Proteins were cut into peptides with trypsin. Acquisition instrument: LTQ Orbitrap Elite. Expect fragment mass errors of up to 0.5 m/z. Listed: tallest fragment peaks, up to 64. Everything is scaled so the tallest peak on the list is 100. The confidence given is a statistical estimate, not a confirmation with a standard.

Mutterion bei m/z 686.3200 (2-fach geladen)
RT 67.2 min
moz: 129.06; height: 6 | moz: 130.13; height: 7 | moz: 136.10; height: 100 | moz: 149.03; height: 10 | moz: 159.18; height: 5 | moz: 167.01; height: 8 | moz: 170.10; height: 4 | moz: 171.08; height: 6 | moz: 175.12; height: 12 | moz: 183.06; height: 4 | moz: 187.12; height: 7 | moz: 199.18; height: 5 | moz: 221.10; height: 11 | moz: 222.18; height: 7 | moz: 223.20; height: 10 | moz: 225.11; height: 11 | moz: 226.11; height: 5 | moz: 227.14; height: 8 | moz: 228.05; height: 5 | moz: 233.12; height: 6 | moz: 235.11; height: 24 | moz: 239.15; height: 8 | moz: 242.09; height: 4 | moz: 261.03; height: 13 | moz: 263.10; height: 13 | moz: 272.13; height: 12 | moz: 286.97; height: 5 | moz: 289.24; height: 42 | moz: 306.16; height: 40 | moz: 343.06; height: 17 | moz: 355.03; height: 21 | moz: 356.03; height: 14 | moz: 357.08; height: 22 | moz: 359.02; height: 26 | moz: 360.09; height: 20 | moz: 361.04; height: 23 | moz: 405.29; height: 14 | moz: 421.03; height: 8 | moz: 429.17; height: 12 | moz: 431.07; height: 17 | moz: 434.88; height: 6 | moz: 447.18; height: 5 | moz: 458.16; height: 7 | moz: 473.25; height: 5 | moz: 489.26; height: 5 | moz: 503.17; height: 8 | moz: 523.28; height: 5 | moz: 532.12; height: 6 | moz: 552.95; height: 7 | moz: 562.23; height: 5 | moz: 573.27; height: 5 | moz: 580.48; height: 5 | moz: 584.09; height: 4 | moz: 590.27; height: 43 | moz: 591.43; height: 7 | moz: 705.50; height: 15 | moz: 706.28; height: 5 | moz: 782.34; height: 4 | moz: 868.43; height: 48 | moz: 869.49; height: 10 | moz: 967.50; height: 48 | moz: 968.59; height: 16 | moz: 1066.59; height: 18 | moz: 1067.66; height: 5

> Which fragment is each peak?
175.12 = y1 +R, 289.24 = y2 +N, 590.27 = y4 +WD, 705.50 = y5 +D, 868.43 = y6 +Y, 434.88 = y6²⁺, 967.50 = y7 +V, 1066.59 = y8 +V, 306.16 = b3 +AAY, 405.29 = b4 +V, 782.34 = b7 +VYD, 272.13 = y2-NH3, 573.27 = y4-NH3, 136.10 = Imm-Y, 159.18 = Imm-W, 591.43 = y4+i, 869.49 = y6+i, 1067.66 = y8+i

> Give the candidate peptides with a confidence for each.
AAYVVYDWDNR (secure, 99%)

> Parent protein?
Peptidase A1 domain-containing protein (FOXG_11705, A0A0J9VLC4), residues 358 to 368.

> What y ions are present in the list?
y1, y2, y4, y5, y6, y7 and y8.